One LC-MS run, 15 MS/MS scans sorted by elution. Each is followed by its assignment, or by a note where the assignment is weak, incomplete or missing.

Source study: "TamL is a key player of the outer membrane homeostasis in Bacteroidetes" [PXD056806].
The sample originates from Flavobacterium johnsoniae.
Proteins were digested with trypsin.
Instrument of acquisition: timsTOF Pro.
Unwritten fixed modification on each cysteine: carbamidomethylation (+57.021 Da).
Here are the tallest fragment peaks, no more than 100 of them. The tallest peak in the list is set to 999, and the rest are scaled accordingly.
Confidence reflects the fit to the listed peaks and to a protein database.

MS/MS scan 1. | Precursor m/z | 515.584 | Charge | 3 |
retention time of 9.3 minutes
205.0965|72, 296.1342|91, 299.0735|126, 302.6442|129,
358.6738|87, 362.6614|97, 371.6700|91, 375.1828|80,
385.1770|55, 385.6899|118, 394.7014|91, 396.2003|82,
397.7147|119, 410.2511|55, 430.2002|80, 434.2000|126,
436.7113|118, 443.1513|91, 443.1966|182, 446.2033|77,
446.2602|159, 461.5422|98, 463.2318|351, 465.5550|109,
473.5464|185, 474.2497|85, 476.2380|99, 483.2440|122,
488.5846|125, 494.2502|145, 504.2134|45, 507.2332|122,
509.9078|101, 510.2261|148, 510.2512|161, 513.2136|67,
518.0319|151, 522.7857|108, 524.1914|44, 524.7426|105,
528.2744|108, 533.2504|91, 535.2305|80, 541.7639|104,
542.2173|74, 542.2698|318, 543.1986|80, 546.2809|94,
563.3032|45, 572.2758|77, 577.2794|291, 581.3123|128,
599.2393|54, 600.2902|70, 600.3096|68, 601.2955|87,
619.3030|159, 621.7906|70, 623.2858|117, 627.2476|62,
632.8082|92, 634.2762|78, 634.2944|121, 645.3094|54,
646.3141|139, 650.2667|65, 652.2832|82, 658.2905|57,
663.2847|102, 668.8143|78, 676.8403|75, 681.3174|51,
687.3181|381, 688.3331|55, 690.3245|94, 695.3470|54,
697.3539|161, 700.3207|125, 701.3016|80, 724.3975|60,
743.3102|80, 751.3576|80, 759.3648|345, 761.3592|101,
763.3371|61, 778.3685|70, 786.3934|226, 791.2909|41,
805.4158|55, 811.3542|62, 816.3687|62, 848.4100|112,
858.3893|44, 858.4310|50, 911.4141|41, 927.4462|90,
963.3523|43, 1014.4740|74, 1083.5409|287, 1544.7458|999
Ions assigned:
463.2318,y4
600.2902,y5
687.3181,y6
786.3934,y7
1014.4740,y9
375.1828,b3
474.2497,b4
645.3094,b6
759.3648,b7
858.4310,b8
541.7639,b10++
577.2794,b11++
446.2033,y4-NH3
410.2511,b4-CH4SO
581.3123,b6-CH4SO
371.6700,b7-NH3++
927.4462,b9-H2O
533.2504,b10-NH3++
634.2944,b12-NH3++
494.2502,precursor-CH4SO+++
509.9078,precursor-NH3+++
1544.7458,precursor
296.1342,int. SHA
Best match: RAM(ox)VGNNVSHAMNK
How sure: almost certain, 99%
Other candidates: -

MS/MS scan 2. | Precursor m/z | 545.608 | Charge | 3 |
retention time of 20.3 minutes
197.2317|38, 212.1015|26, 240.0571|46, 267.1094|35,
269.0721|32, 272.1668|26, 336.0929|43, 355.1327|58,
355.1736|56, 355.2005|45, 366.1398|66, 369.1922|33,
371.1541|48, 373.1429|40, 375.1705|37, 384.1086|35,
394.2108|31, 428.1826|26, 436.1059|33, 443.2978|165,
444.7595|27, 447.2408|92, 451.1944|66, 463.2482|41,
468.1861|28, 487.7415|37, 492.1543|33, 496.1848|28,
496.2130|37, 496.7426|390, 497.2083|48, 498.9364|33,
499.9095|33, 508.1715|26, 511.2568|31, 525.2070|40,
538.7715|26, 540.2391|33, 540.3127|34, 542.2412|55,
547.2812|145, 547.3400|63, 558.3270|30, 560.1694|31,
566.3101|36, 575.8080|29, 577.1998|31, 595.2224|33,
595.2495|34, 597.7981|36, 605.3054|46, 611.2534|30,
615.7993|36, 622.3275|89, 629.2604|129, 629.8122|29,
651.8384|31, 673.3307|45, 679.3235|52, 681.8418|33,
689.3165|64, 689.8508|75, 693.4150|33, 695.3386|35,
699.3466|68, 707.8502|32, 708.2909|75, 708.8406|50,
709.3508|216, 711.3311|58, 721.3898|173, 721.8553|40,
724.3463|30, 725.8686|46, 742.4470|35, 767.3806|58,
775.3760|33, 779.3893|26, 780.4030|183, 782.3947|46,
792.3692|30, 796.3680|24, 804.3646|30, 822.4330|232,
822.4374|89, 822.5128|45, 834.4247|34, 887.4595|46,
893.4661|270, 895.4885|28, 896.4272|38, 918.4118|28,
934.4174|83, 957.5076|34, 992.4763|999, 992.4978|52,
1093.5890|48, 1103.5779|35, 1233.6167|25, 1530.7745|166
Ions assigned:
443.2978,y4
558.3270,y5
721.3898,y6
822.4374,y7
893.4661,y8
447.2408,y8++
1093.5890,y10
575.8080,y11++
689.8508,y13++
629.2604,b7
540.3127,y5-H2O
468.1861,b5-NH3
525.2070,b6-NH3
611.2534,b7-H2O
724.3463,b8-H2O
796.3680,b9-NH3
896.4272,b10-H2O
Best match: NAANNGSIATYDPAKK
How sure: almost certain, 99%
Other candidates: -

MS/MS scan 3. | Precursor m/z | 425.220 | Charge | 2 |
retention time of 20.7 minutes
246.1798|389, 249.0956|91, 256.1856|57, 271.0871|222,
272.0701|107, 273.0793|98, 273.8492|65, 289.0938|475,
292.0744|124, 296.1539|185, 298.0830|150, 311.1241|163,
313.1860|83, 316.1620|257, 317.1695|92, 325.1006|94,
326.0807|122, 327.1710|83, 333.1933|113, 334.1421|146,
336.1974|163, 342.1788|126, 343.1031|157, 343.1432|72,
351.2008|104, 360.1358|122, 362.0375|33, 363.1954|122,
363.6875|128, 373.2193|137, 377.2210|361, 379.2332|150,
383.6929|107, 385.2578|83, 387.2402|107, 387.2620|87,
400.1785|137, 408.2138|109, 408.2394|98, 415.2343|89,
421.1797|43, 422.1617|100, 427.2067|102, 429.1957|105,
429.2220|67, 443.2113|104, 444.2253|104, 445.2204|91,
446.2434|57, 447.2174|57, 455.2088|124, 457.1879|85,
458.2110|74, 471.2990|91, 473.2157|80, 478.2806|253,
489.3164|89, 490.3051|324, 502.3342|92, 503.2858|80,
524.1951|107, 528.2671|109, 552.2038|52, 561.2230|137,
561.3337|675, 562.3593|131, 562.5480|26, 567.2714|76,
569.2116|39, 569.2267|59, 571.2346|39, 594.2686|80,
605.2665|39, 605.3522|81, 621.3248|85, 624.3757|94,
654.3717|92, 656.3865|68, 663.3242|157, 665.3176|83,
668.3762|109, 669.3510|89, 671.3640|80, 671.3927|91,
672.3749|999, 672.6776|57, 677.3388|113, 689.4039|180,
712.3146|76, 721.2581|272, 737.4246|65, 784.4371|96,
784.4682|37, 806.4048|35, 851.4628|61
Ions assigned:
246.1798,y2
377.2210,y3
490.3051,y4
561.3337,y5
689.4039,y6
289.0938,b2
360.1358,b3
473.2157,b4
672.3749,y6-NH3
271.0871,b2-H2O
272.0701,b2-NH3
343.1031,b3-NH3
455.2088,b4-H2O
445.2204,a4
313.1860,int. QAL
415.2343,int. ALMV
444.2253,int. QALM
Best match: CQALMVK
How sure: almost certain, 99%
Other candidates: -

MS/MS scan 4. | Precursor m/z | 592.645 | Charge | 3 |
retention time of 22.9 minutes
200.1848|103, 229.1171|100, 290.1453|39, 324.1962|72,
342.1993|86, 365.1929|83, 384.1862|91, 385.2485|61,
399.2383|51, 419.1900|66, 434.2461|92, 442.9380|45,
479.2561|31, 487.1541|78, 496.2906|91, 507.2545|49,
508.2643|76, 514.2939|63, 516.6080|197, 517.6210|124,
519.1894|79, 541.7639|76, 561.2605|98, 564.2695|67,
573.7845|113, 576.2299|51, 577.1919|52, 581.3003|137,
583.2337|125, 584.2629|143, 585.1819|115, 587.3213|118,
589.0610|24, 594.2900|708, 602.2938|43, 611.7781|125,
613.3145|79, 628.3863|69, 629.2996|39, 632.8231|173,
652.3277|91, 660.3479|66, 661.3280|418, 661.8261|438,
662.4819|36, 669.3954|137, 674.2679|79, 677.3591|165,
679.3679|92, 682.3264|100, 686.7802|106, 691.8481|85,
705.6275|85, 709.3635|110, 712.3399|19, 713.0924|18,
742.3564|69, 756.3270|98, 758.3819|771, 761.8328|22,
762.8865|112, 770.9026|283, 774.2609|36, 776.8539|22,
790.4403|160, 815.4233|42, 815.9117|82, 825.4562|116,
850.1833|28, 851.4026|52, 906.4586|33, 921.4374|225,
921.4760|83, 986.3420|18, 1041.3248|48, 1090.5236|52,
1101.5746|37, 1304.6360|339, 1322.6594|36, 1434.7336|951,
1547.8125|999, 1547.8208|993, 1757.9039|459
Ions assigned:
290.1453,y2
419.1900,y3
661.3280,y5
758.3819,y6
921.4374,y7
632.8231,y10++
1434.7336,y12
1547.8208,y13
516.6080,y13+++
229.1171,b2
342.1993,b3
679.3679,b12++
573.7845,y9-NH3++
1304.6360,y11-NH3
652.3277,y11-H2O++
709.3635,y12-NH3++
815.4233,y14-NH3++
324.1962,b3-H2O
507.2545,int. TNKY
Best match: EVLLGTNKYPNKEDR
How sure: almost certain, 99%
Other candidates: -

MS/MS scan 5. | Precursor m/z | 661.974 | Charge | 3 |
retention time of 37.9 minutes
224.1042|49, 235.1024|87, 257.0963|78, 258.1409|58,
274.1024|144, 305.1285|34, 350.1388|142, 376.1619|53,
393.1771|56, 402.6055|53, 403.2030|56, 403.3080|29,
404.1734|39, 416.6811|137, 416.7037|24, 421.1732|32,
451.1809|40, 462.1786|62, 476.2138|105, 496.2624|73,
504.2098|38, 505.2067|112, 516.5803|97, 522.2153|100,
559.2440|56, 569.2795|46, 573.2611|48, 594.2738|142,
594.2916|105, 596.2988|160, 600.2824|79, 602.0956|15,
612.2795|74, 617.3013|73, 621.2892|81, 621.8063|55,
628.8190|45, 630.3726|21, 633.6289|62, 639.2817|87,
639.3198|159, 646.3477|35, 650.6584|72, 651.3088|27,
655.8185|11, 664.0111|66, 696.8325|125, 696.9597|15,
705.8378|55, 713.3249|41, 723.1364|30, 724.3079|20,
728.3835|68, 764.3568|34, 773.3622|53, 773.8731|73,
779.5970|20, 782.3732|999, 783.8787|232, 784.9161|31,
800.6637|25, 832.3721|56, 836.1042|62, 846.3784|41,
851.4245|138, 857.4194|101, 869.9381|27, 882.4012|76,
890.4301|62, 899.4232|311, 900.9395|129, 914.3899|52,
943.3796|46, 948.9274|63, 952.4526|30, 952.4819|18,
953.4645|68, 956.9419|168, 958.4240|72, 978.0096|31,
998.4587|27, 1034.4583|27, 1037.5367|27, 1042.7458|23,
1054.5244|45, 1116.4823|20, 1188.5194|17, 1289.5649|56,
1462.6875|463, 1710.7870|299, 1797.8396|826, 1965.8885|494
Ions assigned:
851.4245,y7
952.4819,y8
639.3198,y11++
1462.6875,y13
782.3732,y14++
1710.7870,y15
1797.8396,y16
899.4232,y16++
956.9419,y17++
274.1024,b3
421.1732,b4
522.2153,b5
258.1409,y2-NH3
773.3622,y14-H2O++
773.8731,y14-NH3++
890.4301,y16-H2O++
504.2098,b5-H2O
846.3784,b16-H2O++
393.1771,a4
451.1809,int. DSFT
Best match: ADSFTANSHTTSNFDIQK
How sure: highly likely, 90%
Other candidates: -

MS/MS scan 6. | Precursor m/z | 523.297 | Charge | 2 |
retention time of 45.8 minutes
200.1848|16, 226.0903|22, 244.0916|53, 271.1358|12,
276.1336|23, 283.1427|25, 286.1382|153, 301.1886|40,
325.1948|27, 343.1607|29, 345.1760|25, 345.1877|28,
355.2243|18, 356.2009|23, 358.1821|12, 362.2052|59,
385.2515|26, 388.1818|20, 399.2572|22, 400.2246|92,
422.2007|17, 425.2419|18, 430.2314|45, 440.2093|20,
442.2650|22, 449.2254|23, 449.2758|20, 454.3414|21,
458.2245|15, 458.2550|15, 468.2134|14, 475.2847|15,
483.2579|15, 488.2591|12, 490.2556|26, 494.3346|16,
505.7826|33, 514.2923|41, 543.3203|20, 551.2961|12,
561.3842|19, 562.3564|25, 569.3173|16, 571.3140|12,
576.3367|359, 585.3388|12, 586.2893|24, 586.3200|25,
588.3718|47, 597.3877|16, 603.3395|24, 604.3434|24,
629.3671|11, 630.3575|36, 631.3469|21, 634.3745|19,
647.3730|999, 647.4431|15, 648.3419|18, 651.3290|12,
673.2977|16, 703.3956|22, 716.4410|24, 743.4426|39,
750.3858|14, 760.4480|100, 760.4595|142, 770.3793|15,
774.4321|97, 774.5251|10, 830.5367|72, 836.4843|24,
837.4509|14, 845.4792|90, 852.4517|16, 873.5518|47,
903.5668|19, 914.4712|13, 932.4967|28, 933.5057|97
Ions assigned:
475.2847,y4
588.3718,y5
703.3956,y6
774.4321,y7
845.4792,y8
932.4967,y9
458.2245,b5
571.3140,b6
458.2550,y4-NH3
440.2093,b5-H2O
430.2314,a5
514.2923,precursor-H2O++
Best match: ISAADLNTLK
How sure: highly likely, 90%
Other candidates: -

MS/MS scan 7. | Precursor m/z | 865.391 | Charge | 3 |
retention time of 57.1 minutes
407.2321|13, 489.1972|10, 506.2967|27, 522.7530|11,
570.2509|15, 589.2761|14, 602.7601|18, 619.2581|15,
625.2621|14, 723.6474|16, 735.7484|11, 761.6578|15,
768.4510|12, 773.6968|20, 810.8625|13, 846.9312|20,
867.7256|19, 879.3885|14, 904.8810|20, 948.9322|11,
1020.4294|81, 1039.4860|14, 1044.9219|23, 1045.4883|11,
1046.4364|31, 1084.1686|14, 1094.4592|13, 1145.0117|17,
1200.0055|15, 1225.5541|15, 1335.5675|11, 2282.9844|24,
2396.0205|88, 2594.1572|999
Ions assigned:
407.2321,y3
506.2967,y4
2396.0205,y20
522.7530,b9++
602.7601,b10++
1335.5675,b11
810.8625,b14++
879.3885,b15++
1044.9219,b18++
1094.4592,b19++
904.8810,y15-H2O++
2594.1572,precursor
Best match: VVNDKPDFECMVEGHTDDVPYK
How sure: highly likely, 90%
Other candidates: -

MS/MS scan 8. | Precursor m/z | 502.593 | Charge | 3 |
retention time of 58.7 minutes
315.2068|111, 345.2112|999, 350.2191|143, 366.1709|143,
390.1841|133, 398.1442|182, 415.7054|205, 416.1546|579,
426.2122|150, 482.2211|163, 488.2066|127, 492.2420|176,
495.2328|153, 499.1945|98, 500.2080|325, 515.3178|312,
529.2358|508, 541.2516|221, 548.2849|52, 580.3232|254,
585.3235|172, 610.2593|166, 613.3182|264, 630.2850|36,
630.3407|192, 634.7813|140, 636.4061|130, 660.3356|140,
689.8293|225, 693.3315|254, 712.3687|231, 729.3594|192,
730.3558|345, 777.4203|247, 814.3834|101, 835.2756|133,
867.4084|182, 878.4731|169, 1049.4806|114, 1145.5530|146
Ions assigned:
345.2112,y3
515.3178,y5
630.3407,y6
777.4203,y7
878.4731,y8
416.1546,b3
529.2358,b4
729.3594,b6
613.3182,y6-NH3
398.1442,b3-H2O
350.2191,int. HLV
Best match: YDHLVTFDGLPTK
How sure: almost certain, 99%
Other candidates: -

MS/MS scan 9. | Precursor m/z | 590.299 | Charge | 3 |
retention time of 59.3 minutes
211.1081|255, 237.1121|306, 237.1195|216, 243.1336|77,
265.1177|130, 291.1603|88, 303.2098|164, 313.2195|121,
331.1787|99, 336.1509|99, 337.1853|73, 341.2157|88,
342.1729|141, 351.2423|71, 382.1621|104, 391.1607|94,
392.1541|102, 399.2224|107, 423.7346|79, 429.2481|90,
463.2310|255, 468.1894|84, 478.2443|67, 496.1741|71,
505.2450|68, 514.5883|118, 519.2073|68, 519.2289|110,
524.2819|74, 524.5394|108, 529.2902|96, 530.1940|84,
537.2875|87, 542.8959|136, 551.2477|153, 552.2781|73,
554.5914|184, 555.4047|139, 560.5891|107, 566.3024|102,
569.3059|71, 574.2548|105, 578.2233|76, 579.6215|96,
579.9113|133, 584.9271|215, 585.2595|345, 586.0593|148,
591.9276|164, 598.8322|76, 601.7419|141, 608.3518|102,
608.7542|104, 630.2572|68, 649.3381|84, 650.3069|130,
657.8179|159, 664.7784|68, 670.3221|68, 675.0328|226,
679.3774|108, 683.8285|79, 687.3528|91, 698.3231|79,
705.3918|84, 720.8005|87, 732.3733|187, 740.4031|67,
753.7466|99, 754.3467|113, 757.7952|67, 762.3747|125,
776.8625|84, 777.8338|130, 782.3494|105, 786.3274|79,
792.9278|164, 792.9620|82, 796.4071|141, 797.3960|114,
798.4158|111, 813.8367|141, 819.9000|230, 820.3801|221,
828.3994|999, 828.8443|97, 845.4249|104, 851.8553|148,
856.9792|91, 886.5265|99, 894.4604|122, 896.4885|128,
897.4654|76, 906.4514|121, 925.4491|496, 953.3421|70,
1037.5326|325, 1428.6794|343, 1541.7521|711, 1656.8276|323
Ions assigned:
1037.5326,y9
657.8179,y11++
1428.6794,y12
1541.7521,y13
514.5883,y13+++
828.3994,y14++
341.2157,b3
569.3059,b5
732.3733,b6
762.3747,y13-H2O++
819.9000,y14-NH3++
211.1081,b2-NH3
552.2781,b5-NH3
313.2195,a3
391.1607,int. EFN
392.1541,int. NNY
Best match: INLNNYIEFNKDSGK
How sure: highly likely, 90%
Other candidates: -

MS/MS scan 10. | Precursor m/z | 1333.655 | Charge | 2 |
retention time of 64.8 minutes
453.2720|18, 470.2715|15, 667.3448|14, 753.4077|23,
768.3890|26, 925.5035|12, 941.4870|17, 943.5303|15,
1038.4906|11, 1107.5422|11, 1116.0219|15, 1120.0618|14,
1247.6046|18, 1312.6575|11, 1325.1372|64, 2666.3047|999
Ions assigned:
768.3890,y6
1247.6046,y22++
753.4077,b7
941.4870,b9
1325.1372,precursor-NH3++
Best match: TAQEPIISTDPTTAEETITTQYQK
How sure: about even, 60%
Other candidates: -

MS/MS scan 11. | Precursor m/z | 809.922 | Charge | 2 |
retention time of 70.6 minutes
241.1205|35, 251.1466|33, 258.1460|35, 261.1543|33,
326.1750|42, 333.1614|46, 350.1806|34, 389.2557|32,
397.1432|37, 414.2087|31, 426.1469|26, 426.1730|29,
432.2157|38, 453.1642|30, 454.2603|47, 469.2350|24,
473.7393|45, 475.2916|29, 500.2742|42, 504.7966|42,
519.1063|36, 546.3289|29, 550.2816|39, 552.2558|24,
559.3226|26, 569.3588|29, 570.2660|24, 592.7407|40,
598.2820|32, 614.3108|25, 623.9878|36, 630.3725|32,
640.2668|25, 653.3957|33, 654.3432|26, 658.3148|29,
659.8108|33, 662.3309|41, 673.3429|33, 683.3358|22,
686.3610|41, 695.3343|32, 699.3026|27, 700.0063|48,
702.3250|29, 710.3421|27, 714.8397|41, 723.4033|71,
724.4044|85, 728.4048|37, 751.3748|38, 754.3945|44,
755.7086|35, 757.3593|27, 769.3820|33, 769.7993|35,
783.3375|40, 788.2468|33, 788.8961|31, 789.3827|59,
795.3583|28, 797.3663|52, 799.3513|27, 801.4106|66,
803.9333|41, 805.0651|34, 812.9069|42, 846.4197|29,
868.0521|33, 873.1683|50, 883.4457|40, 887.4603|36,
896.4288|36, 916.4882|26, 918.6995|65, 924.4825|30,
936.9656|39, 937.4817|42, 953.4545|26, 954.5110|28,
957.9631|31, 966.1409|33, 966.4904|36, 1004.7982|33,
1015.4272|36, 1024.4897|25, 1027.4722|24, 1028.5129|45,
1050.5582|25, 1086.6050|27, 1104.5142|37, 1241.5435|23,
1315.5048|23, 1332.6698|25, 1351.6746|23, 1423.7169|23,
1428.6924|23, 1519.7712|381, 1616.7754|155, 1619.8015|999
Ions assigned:
475.2916,y4
723.4033,y6
937.4817,y8
1519.7712,y13
326.1750,b3
797.3663,b7
896.4288,b8
258.1460,y2-NH3
751.3748,y13-H2O++
801.4106,precursor-NH3++
Best match: VPEENLDVFTSLQK
How sure: highly likely, 90%
Other candidates: -

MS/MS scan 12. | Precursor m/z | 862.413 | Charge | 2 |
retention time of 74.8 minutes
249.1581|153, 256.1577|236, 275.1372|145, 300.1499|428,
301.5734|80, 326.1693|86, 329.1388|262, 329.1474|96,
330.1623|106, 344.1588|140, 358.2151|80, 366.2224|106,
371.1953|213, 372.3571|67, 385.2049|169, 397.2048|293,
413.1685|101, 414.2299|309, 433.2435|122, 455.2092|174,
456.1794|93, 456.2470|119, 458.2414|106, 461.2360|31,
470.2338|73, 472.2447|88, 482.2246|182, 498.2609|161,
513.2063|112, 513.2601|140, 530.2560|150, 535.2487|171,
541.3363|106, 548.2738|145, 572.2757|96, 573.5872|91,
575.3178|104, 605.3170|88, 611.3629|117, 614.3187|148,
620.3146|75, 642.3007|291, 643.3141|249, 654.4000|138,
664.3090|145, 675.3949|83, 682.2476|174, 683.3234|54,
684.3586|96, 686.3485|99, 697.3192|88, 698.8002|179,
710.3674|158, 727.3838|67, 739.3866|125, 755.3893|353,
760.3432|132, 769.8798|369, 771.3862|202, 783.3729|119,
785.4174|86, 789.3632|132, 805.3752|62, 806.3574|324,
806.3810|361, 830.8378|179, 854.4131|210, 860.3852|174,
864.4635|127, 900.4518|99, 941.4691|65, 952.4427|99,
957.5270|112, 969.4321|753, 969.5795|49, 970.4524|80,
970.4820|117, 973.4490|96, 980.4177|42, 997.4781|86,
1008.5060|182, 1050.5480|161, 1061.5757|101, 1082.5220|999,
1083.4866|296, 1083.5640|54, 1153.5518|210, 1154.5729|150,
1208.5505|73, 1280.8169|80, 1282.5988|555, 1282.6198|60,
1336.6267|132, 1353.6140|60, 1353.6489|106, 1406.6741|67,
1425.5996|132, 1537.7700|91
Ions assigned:
643.3141,y5
806.3810,y6
969.4321,y7
1082.5220,y8
1153.5518,y9
1282.5988,y10
1353.6489,y11
1537.7700,y13
300.1499,b3
371.1953,b4
642.3007,b7
755.3893,b8
1336.6267,y11-NH3
1406.6741,y12-H2O
900.4518,b9-H2O
614.3187,a7
Best match: GELAAEALYYDAYFK
How sure: almost certain, 99%
Other candidates: -

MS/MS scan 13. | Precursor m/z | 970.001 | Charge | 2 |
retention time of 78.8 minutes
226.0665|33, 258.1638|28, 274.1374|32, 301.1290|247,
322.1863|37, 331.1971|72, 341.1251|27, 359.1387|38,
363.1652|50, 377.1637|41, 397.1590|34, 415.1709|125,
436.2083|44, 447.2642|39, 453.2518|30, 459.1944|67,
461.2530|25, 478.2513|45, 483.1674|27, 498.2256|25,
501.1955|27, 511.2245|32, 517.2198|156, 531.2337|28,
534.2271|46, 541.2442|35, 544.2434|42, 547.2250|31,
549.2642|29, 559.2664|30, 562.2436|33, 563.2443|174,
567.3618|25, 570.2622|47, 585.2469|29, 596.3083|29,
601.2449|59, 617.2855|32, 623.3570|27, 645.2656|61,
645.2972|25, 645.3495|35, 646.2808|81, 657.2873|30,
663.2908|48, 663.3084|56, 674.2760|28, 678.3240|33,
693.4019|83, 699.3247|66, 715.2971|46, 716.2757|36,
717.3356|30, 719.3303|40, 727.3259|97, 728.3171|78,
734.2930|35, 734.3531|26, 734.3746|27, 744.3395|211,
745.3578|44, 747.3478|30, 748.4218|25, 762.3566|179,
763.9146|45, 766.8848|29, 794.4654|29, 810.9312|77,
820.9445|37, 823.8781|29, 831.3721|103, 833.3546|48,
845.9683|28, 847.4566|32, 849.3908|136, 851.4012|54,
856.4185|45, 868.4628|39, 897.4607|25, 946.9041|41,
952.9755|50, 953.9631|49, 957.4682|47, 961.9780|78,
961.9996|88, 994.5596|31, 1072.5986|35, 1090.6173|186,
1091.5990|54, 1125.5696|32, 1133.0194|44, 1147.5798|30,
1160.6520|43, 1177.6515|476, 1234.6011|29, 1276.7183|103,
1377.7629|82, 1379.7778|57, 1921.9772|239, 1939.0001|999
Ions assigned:
331.1971,y3
1090.6173,y10
1177.6515,y11
1276.7183,y12
1377.7629,y13
301.1290,b2
415.1709,b3
562.2436,b4
663.2908,b5
762.3566,b6
849.3908,b7
1072.5986,y10-H2O
810.9312,y15-H2O++
868.4628,y16-NH3++
397.1590,b3-H2O
744.3395,b6-H2O
831.3721,b7-H2O
1939.0001,precursor
363.1652,int. NFT
Best match: WNNFTVSPSLTTIFSPK
How sure: highly likely, 90%
Other candidates: -

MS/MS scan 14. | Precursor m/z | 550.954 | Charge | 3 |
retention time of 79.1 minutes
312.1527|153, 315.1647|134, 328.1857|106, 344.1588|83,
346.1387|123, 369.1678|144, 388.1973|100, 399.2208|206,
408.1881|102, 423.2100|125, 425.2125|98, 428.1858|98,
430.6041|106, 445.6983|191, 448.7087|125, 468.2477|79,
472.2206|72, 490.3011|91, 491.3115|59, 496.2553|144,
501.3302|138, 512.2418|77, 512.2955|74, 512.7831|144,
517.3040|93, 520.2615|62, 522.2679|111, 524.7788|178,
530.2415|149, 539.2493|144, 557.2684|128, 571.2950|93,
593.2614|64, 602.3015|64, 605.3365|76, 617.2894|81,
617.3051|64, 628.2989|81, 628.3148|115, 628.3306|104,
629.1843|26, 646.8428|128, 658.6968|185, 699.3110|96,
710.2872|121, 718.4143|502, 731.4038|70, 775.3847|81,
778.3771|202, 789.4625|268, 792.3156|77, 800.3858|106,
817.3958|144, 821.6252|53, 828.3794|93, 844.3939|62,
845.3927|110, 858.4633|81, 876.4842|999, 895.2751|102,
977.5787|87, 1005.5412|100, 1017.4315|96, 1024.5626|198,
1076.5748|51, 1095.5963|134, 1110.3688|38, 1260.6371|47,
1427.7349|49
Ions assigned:
490.3011,y4
605.3365,y5
718.4143,y6
789.4625,y7
876.4842,y8
557.2684,b5
628.2989,b6
775.3847,b7
1260.6371,b12
858.4633,y8-H2O
1005.5412,y9-H2O
1076.5748,y10-H2O
646.8428,y12-NH3++
425.2125,b4-H2O
539.2493,b5-H2O
844.3939,b8-H2O
845.3927,b8-NH3
315.1647,int. VTN
328.1857,int. IDV
Best match: NQVTNAFSAIDVMLK
How sure: almost certain, 99%
Other candidates: -

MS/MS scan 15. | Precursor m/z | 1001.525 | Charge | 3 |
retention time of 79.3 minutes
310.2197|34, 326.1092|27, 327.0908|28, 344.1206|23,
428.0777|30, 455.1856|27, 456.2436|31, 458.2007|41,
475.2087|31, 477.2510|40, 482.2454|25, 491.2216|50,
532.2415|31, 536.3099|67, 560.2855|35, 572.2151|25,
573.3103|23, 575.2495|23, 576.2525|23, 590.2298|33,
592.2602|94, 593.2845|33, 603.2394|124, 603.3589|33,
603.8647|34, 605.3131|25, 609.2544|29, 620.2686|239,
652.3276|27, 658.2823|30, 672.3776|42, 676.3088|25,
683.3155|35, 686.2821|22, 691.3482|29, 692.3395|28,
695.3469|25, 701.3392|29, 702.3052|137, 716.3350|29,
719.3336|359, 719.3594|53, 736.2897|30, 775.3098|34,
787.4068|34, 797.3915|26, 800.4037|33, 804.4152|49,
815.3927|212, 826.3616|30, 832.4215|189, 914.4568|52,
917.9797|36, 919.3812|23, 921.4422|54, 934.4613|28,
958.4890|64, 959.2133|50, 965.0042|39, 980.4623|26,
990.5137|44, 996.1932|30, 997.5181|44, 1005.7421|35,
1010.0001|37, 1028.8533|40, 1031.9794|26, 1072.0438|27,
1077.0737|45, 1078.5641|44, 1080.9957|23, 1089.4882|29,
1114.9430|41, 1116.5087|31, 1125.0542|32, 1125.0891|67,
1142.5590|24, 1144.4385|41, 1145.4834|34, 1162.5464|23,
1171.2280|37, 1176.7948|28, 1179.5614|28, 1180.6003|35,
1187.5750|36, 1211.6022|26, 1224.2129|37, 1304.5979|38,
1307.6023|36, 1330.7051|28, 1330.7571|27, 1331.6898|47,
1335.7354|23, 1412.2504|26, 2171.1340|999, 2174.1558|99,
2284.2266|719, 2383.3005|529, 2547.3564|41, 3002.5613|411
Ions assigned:
536.3099,y4
603.8647,y11++
2171.1340,y19
2284.2266,y20
2383.3005,y21
1330.7051,y23++
620.2686,b5
719.3336,b6
832.4215,b7
1077.0737,y19-H2O++
603.2394,b5-NH3
702.3052,b6-NH3
815.3927,b7-NH3
3002.5613,precursor
344.1206,int. DNN
Best match: LDNNYVLPFNTFTQEGVTVSKVELFK
How sure: highly likely, 90%
Other candidates: -